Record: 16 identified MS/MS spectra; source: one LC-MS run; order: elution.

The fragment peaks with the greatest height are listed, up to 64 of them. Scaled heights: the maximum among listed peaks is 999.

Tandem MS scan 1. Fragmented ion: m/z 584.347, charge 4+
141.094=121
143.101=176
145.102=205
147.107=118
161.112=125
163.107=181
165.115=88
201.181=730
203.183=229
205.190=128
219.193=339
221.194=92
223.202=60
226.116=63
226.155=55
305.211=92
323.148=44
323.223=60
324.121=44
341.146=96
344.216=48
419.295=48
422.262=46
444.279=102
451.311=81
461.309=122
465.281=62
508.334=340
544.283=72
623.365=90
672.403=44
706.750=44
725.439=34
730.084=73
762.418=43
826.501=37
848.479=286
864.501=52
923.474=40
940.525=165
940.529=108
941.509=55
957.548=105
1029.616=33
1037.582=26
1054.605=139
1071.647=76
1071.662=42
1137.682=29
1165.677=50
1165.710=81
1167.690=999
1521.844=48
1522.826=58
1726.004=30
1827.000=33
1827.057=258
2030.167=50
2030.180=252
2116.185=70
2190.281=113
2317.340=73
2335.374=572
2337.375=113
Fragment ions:
305.211  whole tag
341.146  int. PEN
422.262  b4(2+)
451.311  y1
461.309  b1
508.334  y2
623.365  y3
848.479  y5
940.525  b5-NH3
957.548  b5
1037.582  b6-NH3
1054.605  b6
1167.690  prec(2+)
1827.057  b10
Assignment: [iTRAQ8plex]-RRPENPK[iTRAQ8plex]PQDGK[iTRAQ8plex] (prob. 99%)

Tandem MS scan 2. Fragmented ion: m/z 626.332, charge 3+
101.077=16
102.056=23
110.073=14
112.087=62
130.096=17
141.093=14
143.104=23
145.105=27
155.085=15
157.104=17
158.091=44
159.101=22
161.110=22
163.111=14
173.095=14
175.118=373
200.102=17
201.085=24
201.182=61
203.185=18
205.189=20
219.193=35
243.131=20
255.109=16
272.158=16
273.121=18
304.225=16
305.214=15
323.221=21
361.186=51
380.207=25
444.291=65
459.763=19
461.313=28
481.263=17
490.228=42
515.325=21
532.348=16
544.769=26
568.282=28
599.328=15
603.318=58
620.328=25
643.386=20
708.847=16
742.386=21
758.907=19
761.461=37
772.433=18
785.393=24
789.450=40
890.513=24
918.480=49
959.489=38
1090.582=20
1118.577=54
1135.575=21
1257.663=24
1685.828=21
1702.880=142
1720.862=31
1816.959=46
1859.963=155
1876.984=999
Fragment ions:
102.056  immonium E
112.087  immonium R-NH3
158.091  y1-NH3
175.118  y1
273.121  y2-NH3
305.214  whole tag
361.186  y3
380.207  y6(2+)
461.313  b1
490.228  y4
515.325  b2-NH3
532.348  b2
544.769  y9(2+)
603.318  y5
620.328  prec-H2O(3+)
643.386  b3-NH3
708.847  y12(2+)
742.386  y6-NH3
758.907  b10(2+)
761.461  a4
772.433  b4-NH3
789.450  b4
918.480  b5
959.489  y8
1090.582  a7
1118.577  b7
1257.663  b8-NH3
1685.828  b12-NH3
1702.880  b12
1876.984  prec
Assignment: [iTRAQ8plex]-RAQEEAERLEADR (prob. 99%)

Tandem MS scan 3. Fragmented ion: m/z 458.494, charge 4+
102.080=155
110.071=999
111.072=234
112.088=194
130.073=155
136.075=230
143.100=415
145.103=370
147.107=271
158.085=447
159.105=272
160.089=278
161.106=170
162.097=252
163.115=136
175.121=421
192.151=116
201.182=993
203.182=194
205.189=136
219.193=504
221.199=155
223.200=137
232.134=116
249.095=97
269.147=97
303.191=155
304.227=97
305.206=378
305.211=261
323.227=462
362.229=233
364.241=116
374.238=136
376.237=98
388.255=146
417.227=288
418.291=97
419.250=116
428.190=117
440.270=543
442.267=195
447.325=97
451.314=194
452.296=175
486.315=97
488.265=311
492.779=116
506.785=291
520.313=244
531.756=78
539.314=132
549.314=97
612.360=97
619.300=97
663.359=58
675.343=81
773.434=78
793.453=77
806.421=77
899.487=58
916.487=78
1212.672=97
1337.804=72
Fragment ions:
110.071  immonium H
112.088  immonium R-NH3
175.121  y1
417.227  y4
442.267  b1
488.265  y5
506.785  b6(2+)
619.300  y6
663.359  b9-H2O(2+)
899.487  b5
1212.672  b8
Assignment: [iTRAQ8plex]-HDREGLLSMANAGR (prob. 90%)

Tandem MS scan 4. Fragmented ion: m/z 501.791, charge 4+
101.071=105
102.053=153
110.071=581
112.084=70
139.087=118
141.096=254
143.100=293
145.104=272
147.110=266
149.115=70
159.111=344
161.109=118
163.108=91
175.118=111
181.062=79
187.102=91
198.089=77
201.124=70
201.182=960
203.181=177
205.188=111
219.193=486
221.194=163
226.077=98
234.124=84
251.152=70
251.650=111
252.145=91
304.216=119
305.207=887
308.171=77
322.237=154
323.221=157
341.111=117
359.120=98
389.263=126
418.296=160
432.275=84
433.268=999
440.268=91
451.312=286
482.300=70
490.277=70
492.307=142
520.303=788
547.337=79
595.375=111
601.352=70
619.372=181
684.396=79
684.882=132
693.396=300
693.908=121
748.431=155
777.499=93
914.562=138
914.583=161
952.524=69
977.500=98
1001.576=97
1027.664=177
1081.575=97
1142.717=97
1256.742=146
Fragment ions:
101.071  immonium Q
102.053  immonium E
110.071  immonium H
304.216  y2(2+)
308.171  int. IHG
341.111  int. END-H2O
359.120  int. END
389.263  y4(2+)
433.268  b1
451.312  y1
492.307  a2
520.303  b2
601.352  b3-H2O
619.372  b3
684.396  y9-H2O(2+)
684.882  y9-NH3(2+)
693.396  y9(2+)
914.583  y5
977.500  b6
1027.664  y6
1142.717  y7
1256.742  y8
Assignment: [iTRAQ8plex]-QSVENDIHGLRK[iTRAQ8plex] (prob. 99%)

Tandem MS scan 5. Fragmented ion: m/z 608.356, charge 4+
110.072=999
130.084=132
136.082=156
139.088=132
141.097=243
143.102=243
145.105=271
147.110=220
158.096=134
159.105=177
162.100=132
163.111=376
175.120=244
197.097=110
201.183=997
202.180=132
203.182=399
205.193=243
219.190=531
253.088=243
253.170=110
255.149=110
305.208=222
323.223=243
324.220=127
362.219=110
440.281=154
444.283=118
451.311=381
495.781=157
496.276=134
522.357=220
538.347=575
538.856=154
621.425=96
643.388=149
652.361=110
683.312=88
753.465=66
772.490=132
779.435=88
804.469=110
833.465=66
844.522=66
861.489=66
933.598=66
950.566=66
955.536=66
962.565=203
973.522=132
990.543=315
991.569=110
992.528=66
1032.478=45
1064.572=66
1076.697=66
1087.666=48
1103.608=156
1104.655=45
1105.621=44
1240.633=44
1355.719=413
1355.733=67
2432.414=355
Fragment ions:
110.072  immonium H
253.170  y2-NH3(2+)
451.311  y1
495.781  b6(2+)
522.357  y2
538.347  y7(2+)
621.425  y3
973.522  b6-NH3
990.543  b6
1355.719  b9
Assignment: [iTRAQ8plex]-RTLEGELHDLRGQVAK[iTRAQ8plex] (prob. 90%)

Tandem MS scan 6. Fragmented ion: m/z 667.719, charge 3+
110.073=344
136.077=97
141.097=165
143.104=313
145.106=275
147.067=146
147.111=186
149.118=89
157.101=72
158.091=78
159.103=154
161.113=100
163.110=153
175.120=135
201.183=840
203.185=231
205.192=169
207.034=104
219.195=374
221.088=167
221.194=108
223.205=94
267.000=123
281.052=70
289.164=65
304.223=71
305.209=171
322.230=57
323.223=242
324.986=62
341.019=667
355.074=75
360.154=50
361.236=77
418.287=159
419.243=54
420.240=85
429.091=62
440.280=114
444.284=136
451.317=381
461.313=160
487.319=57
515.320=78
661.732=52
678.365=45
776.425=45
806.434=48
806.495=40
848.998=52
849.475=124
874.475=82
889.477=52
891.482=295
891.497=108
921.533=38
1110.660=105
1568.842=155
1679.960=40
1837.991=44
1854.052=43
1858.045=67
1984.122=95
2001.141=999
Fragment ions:
361.236  y3(2+)
451.317  y1
461.313  b1
515.320  b2-NH3
678.365  y8-NH3(2+)
874.475  b5-NH3
891.497  b5
1110.660  y6
2001.141  prec
Assignment: [iTRAQ8plex]-RAPFDLFENRK[iTRAQ8plex] (prob. 90%)

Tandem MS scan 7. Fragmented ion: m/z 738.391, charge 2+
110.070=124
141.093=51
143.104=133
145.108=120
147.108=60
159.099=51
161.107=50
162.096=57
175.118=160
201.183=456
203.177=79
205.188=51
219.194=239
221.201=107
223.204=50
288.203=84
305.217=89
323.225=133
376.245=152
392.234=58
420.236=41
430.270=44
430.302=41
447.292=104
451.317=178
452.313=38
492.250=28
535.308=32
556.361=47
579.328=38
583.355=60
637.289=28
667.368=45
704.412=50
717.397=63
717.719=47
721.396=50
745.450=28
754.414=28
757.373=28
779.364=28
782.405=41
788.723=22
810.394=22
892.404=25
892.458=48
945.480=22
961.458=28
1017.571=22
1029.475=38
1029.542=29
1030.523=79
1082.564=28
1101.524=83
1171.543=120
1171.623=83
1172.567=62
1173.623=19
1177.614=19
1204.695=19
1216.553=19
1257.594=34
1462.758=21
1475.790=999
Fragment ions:
110.070  immonium H
175.118  y1
288.203  y2
376.245  b1
430.270  y4
447.292  b2
556.361  a3
779.364  y7
Assignment: [iTRAQ8plex]-AAHLC[Methylthio]AEAALR (prob. 90%)

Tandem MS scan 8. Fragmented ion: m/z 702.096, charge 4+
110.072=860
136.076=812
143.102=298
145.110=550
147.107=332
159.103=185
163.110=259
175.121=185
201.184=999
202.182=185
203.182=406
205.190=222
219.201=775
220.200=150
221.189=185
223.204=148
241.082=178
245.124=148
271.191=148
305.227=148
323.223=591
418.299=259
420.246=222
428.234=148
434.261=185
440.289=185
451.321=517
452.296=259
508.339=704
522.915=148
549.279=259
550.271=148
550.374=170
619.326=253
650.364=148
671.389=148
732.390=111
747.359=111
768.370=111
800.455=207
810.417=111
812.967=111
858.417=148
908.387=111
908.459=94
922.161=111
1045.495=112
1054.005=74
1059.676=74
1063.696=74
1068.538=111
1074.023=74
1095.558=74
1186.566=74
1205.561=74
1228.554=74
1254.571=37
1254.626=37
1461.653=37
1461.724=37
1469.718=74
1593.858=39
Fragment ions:
110.072  immonium H
136.076  immonium Y
434.261  b1
451.321  y1
508.339  y2
522.915  b10(3+)
549.279  b2
747.359  y9-NH3(2+)
800.455  y4
1045.495  b6
1186.566  y16(2+)
Assignment: [iTRAQ8plex]-EDTEEHHLRDYFEEYGK[iTRAQ8plex] (prob. 90%)

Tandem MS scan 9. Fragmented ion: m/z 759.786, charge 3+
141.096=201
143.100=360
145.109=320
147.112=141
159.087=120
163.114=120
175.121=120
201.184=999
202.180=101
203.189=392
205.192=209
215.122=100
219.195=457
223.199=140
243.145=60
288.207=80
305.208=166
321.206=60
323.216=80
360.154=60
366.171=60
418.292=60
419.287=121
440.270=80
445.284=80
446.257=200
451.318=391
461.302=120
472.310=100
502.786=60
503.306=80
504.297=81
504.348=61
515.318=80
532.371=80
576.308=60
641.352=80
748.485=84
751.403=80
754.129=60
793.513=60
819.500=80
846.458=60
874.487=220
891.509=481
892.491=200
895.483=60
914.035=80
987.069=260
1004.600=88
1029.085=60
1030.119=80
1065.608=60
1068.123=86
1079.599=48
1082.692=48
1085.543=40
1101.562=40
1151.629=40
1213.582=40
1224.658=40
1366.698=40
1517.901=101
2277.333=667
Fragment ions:
446.257  b5(2+)
451.318  y1
502.786  b6(2+)
504.348  a2
515.318  b2-NH3
754.129  prec-NH3(3+)
874.487  b5-NH3
891.509  b5
914.035  b10(2+)
1004.600  b6
1151.629  b7
Assignment: [iTRAQ8plex]-RAPFDLFENK[iTRAQ8plex]K[iTRAQ8plex] (prob. 90%)

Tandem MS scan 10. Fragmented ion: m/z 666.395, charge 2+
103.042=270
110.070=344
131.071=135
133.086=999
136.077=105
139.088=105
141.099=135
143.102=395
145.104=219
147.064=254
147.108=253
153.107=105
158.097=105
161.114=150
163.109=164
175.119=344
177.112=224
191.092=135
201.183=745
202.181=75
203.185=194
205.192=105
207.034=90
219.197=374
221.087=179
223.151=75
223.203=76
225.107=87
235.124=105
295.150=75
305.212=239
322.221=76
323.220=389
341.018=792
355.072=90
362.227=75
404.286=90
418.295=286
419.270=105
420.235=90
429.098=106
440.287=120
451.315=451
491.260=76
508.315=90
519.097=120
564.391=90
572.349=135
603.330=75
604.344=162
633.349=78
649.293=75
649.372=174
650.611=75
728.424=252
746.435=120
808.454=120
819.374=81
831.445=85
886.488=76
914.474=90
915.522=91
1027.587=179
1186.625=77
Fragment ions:
110.070  immonium H
175.119  y1
295.150  y2-NH3
305.212  whole tag
418.295  b1
728.424  y6
808.454  b5
914.474  y8
Assignment: [iTRAQ8plex]-LADFGVLHR (prob. 90%)

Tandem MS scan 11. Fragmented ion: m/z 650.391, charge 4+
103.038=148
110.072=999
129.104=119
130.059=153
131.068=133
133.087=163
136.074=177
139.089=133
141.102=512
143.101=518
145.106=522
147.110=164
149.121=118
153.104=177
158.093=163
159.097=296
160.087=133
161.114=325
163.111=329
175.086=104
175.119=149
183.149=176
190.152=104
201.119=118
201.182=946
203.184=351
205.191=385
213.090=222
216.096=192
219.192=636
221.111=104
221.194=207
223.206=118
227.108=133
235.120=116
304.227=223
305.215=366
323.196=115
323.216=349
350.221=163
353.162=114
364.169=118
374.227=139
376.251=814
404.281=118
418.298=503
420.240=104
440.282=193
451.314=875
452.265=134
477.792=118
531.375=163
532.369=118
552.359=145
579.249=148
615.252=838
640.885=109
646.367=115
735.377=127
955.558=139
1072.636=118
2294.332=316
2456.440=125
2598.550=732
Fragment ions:
110.072  immonium H
305.215  whole tag
376.251  b1
451.314  y1
477.792  b6(2+)
640.885  b9(2+)
1072.636  y6
2598.550  prec
Assignment: [iTRAQ8plex]-APIRPDIVNFVHTNLRK[iTRAQ8plex] (prob. 90%)

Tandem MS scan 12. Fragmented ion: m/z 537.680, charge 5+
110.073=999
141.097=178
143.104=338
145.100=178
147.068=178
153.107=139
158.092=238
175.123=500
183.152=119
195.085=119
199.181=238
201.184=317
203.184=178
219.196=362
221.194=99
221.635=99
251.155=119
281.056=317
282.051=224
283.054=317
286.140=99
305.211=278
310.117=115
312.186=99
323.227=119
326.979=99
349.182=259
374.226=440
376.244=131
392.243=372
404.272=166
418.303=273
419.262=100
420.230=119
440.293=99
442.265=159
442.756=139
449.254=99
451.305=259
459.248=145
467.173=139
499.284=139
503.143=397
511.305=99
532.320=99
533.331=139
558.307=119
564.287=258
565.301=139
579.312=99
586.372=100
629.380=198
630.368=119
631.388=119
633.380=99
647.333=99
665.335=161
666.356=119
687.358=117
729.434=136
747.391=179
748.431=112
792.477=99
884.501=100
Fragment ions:
110.073  immonium H
158.092  y1-NH3
305.211  whole tag
392.243  b1
459.248  y3
558.307  y4
564.287  b3
647.333  b4-H2O
665.335  b4
687.358  y5
Assignment: [iTRAQ8plex]-SGDTLLLLHHGDFSAEEVFHR (prob. 90%)

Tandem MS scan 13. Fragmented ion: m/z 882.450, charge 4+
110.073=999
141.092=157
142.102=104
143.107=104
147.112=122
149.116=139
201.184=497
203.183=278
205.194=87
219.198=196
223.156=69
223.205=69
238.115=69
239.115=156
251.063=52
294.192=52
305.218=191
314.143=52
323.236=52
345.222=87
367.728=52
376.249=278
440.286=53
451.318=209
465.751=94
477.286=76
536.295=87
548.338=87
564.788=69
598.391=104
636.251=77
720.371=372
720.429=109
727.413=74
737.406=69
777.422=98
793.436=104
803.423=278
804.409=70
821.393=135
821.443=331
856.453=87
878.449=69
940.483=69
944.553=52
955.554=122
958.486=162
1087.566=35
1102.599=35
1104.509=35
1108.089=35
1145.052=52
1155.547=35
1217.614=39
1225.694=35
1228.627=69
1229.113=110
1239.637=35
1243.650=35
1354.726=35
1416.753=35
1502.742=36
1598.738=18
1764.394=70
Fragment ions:
110.073  immonium H
239.115  int. TH
376.249  b1
451.318  y1
536.295  b8(2+)
548.338  b3
598.391  y2
720.371  b5
793.436  a6
803.423  b6-H2O
821.443  b6
940.483  b7-H2O
955.554  y5
958.486  b7
1087.566  b18(2+)
1102.599  y6
1228.627  y18(2+)
Assignment: [iTRAQ8plex]-ATAGDTHLGGEDFDNRLVNHFVEEFK[iTRAQ8plex] (prob. 90%)

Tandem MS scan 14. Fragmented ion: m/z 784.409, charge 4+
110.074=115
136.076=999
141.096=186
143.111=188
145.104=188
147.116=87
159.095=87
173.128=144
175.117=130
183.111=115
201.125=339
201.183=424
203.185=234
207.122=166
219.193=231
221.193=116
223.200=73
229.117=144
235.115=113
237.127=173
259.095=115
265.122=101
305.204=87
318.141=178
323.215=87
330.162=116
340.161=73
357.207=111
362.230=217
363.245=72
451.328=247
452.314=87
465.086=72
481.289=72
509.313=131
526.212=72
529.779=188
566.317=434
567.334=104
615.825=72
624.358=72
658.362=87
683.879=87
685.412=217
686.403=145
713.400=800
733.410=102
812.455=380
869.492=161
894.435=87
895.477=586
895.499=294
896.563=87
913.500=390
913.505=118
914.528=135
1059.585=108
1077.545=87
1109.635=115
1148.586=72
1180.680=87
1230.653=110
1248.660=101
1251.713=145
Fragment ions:
136.076  immonium Y
330.162  int. TVE
362.230  b1
566.317  b3
658.362  y9(2+)
713.400  b4
812.455  b5
895.499  b6-H2O
913.505  b6
1180.680  y8-CH4SO
1230.653  b9-H2O
1248.660  b9
1251.713  y9-CH4SO
Assignment: [iTRAQ8plex]-GFGFVTYATVEEVDAAM[Oxidation]NARPHK[iTRAQ8plex] (prob. 90%)

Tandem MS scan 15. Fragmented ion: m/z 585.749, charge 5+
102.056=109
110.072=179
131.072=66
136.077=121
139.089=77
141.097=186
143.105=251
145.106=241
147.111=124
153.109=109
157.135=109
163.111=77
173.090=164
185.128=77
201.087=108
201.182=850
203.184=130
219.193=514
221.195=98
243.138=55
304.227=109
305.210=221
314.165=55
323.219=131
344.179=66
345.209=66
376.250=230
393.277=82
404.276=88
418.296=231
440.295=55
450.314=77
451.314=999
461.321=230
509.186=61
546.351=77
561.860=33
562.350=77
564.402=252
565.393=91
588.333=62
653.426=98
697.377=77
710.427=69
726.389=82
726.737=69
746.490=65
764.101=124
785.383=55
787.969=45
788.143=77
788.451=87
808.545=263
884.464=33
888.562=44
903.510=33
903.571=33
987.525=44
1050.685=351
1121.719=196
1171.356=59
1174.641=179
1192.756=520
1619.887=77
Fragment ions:
102.056  immonium E
376.250  b1
451.314  y1
461.321  b3(2+)
564.402  y2
653.426  b7(2+)
764.101  b16(3+)
808.545  b2
1050.685  b4
1121.719  b5
1192.756  b6
1619.887  y12
Assignment: [iTRAQ8plex]-AK[iTRAQ8plex]LEAAIAEAEERGELALK[iTRAQ8plex] (prob. 99%)

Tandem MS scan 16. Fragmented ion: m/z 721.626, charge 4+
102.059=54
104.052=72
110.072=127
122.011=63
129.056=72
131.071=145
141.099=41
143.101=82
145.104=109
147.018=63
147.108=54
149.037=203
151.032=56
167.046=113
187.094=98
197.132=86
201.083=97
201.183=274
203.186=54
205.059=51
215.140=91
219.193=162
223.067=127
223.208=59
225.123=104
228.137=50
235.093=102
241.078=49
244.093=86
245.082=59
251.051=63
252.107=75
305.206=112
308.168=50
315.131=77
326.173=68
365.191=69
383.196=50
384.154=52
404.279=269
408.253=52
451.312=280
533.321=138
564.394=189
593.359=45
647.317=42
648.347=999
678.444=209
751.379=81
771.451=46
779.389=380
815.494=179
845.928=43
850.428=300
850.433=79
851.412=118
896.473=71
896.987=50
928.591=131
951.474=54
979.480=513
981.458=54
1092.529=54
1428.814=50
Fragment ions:
104.052  immonium M
110.072  immonium H
215.140  int. LT
244.093  int. NE
251.051  int. TC[Methylthio]
252.107  int. HN
315.131  int. NEA
365.191  int. LHN
404.279  b1
408.253  y4(2+)
451.312  y1
533.321  b2
564.394  y2
593.359  y8(2+)
648.347  b3
678.444  y3
771.451  y11(2+)
779.389  b4
815.494  y4
850.428  b5
896.473  y13(2+)
928.591  y5
951.474  a6
979.480  b6
1428.814  y10
Assignment: [iTRAQ8plex]-VEDMAELTC[Methylthio]LNEASVLHNLK[iTRAQ8plex] (prob. 99%)

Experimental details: The sample derives from Homo sapiens. Cell lysate proteins digested and fractionated (apparently cation exchange, CEX fractions); 85 min LC gradient on a TripleTOF 5600. The sample was digested using trypsin. Data were collected on TripleTOF 5600.